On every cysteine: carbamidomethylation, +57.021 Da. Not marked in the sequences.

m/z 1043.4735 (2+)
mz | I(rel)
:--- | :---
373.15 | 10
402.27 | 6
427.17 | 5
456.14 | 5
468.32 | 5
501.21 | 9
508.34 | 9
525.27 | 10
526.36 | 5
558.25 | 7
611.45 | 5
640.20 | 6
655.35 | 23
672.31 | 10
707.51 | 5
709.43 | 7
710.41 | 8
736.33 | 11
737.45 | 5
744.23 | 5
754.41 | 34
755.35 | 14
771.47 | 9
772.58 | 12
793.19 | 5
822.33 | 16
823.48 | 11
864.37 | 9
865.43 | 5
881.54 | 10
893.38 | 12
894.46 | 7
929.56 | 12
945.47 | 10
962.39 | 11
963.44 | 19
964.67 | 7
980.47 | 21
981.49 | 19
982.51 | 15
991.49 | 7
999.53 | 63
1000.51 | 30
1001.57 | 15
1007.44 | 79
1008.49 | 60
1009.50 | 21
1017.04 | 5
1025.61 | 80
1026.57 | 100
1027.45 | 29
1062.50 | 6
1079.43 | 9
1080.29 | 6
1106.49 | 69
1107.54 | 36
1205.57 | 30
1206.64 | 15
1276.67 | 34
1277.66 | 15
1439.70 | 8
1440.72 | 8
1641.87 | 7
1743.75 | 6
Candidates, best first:
1. NQTTSDYAVVNADDNTVMK - very high, 99%
Formula: C85H136N24O35S | Backbone bonds with an ion: 9 of 18 | Measured neutral mass: 2084.932 Da | Order taken from the database: N1-T4, S5-D6, D14-K19
Labelled peaks:
b4-H2O: 427.17
y6: 707.51
b7-NH3: 793.19
y7: 822.33
b8-NH3: 864.37
b8-NH3 13C: 865.43
b8: 881.54
y8: 893.38
y8 13C: 894.46
b9-H2O: 962.39
b9-NH3: 963.44
b9: 980.47
y9: 1007.44
y9 13C: 1008.49
b10-NH3: 1062.50
b10: 1079.43
b10 13C: 1080.29
y10: 1106.49
y10 13C: 1107.54
y11: 1205.57
y11 13C: 1206.64
y12: 1276.67
y12 13C: 1277.66
y13: 1439.70
y13 13C: 1440.72
y15: 1641.87

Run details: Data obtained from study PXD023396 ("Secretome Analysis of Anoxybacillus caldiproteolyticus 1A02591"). Taxon: Thermaerobacillus caldiproteolyticus. Secreted proteases of a thermophilic deep-sea hydrothermal vent bacterium were surveyed to understand its role in organic nitrogen degradation. The strain was grown in casein medium and the culture supernatant proteome was analysed in a single run. Sample conditions: strain: 1A02591; material: culture supernatant (secretome); medium: casein medium (0.3% casein, 0.2% yeast extract, artificial seawater, pH 7.5); time: 12 h growth at 55°C; extract: TCA/acetone precipitated proteins, trypsin digest; genome: JAEILW000000000. The peptides come from proteins digested with trypsin. Measured on LTQ Orbitrap Elite (CID). The fragment scans are low resolution (about ±0.5 m/z).